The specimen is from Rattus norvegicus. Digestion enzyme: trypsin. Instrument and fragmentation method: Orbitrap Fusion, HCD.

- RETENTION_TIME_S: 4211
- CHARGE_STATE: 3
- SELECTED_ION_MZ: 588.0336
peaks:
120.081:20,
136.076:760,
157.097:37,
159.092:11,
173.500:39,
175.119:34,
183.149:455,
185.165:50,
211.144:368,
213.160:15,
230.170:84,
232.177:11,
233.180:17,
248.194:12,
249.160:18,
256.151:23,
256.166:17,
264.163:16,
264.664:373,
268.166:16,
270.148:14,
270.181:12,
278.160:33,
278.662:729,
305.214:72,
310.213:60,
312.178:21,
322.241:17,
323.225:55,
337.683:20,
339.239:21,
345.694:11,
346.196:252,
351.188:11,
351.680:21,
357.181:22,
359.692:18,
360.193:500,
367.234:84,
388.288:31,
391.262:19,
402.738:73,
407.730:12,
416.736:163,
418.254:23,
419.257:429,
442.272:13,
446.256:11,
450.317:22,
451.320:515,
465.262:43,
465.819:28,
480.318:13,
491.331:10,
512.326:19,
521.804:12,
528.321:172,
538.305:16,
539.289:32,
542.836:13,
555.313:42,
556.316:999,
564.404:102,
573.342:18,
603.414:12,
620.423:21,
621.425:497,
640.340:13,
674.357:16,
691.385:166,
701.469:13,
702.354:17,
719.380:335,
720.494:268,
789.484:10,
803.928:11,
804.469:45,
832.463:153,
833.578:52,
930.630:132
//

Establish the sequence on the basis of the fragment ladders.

The precursor is at m/z 588.0336, its charge is 3+, and its neutral mass is 1761.079 Da.

y series, reading in from the C-terminus, initial value water plus a proton (19.018):
y1 451.320: +432.302 = K(+304.21)
y2 564.404: +113.084 = L/I
y3 621.425: +57.021 = G
y4 720.494: +99.069 = V
y5 833.578: +113.084 = L/I
y6 930.630: +97.052 = P
Step from the final y ion to the whole peptide (MH+): 831.46 = an unread stretch

b ions read from the N-terminal end; the starting point is a proton (1.007):
b1 419.257: +418.250 = N with the terminal +304.21
b2 556.316: +137.059 = H
b3 719.380: +163.064 = Y
b4 832.463: +113.083 = L/I

The matched peptide is (+304.21)-NHYIPLVGIK(+304.21), calculated mass 1761.080 Da. The masses do not tell L from I, so that choice is not read from the ladders.

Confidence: 99%
Marked peaks: 556.316 (b2), 136.076 (imm(Y)), 278.662 (b2++), 451.320 (y1), 360.193 (b3++), 621.425 (y3), 183.149 (int(IP-CO)), 419.257 (b1), 211.144 (int(IP)), 719.380 (b3), 720.494 (y4), 528.321 (a2), 691.385 (a3), 416.736 (b4++), 832.463 (b4), 930.630 (y6), 564.404 (y2), 367.234 (int(PLVG)), 305.214 (intact tag), 310.213 (int(PLV)), 833.578 (y5), 185.165 (int(LV-CO)), 804.469 (a4), 465.262 (b5++), 157.097 (int(VG)), 539.289 (b2-NH3), 465.819 (y6++), 351.680 (b3-NH3++), 391.262 (a1), 702.354 (b3-NH3), 538.305 (b2-H2O), 213.160 (int(LV)), 270.148 (b2-NH3++), 480.318 (int(PLVGI)), 521.804 (b6++), 270.181 (int(LVG)), 407.730 (b4-H2O++), 603.414 (y3-H2O), 351.188 (b3-H2O++)